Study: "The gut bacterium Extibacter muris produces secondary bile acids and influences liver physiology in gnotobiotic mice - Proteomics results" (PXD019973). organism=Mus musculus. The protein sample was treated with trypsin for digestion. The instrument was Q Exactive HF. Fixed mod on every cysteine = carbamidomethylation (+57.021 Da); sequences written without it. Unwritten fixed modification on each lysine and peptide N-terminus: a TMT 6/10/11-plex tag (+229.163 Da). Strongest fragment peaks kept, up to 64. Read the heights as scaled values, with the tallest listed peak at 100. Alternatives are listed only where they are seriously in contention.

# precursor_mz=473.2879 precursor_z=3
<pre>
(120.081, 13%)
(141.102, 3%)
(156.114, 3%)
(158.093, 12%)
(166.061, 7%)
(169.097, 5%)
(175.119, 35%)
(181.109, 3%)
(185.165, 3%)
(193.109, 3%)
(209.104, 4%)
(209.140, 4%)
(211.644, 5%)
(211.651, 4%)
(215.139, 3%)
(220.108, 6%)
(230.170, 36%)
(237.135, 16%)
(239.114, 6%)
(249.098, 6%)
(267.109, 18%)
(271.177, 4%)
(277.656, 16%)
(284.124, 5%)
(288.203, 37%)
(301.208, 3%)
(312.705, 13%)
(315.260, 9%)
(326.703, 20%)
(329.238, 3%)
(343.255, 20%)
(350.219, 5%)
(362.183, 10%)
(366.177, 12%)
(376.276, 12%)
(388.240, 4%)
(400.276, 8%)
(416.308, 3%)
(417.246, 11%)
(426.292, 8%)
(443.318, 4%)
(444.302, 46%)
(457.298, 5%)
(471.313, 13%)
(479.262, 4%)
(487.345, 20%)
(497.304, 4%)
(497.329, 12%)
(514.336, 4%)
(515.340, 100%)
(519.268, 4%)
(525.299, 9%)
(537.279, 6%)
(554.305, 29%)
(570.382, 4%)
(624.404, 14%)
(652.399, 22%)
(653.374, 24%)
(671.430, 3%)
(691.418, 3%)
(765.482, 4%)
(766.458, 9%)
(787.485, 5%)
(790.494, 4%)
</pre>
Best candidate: ITAHLVHELR
P(correct): 99%
PTMs: only the fixed ones
Molecular formula: C61[13C]4H109N18[15N]O16
Calculated mass: 1416.8404 Da
Error: +1.0 ppm
Share of listed intensity explained: 77%
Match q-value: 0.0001
Protein match: 3-ketoacyl-CoA thiolase, mitochondrial (Acaa2, Q8BWT1)
Residues: 361-370
Organism: Mus musculus
Observed mass: 1416.842 Da
Order not shown by the fragments: none
Peak labels: 158.093 (y1-NH3), 175.119 (y1), 181.109 (int. AH-CO), 209.104 (int. AH), 209.140 (int. VH-CO), 230.170 (cleaved tag), 237.135 (int. VH), 239.114 (int. HE-CO), 249.098 (int. HE-H2O), 267.109 (int. HE), 271.177 (y2-NH3), 277.656 (y4^2+), 288.203 (y2), 315.260 (a1), 326.703 (b4^2+), 343.255 (b1), 350.219 (int. HLV), 366.177 (int. VHE), 416.308 (a2), 417.246 (y3), 426.292 (b2-H2O), 444.302 (b2), 479.262 (int. LVHE), 487.345 (a3), 497.329 (b3-H2O), 515.340 (b3), 537.279 (y4-NH3), 554.305 (y4), 624.404 (a4), 652.399 (b4), 653.374 (y5), 765.482 (b5), 766.458 (y6)